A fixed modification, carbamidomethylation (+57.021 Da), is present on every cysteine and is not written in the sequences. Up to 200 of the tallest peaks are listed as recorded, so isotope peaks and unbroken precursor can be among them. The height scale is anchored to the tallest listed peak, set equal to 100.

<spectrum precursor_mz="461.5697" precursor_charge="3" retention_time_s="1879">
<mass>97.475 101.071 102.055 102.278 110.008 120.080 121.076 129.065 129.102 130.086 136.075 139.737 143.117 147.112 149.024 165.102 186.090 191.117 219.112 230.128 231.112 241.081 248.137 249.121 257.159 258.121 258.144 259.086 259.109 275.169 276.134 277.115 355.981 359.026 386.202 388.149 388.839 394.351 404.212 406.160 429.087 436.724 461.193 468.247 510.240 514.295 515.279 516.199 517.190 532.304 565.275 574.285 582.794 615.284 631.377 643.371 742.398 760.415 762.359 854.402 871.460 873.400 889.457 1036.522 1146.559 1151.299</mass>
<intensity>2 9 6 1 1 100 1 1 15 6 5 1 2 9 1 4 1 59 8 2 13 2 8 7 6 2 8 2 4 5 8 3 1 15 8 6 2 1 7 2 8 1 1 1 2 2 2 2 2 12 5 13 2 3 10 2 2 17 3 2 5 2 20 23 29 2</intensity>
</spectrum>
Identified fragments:
mz,ion
101.071,imm Q
102.055,imm E
120.080,imm F
129.102,y1-H2O
130.086,y1-NH3
147.112,y1
191.117,a2
219.112,b2
248.137,int(FQ-CO)
249.121,int(FE-CO)
257.159,y2-H2O
258.144,y2-NH3
275.169,y2
276.134,int(FQ)
277.115,int(FE)
386.202,y3-H2O
388.149,int(FEE-H2O)
404.212,y3
406.160,int(FEE)
436.724,y7-NH3²⁺
514.295,y4-H2O
515.279,y4-NH3
532.304,y4
574.285,y9-NH3²⁺
582.794,y9²⁺
631.377,y5
742.398,y6-H2O
760.415,y6
871.460,y7-H2O
889.457,y7
1036.522,y8
1146.559,y9-H2O
What it could be:
* AFQFEEVKEQK (confident, 99%)
Molecular formula: C63H95N15O20
Share of listed intensity explained: 81%
Cleavages seen: 9 of 10
Source protein: SH2 domain-containing protein (GSPATT00016879001, A0DHH5)

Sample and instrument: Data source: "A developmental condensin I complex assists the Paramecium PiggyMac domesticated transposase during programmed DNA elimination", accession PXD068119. The sample analysed here came from Paramecium tetraurelia. Proteins were subjected to digestion with trypsin. Note that the instrument was timsTOF Pro 2.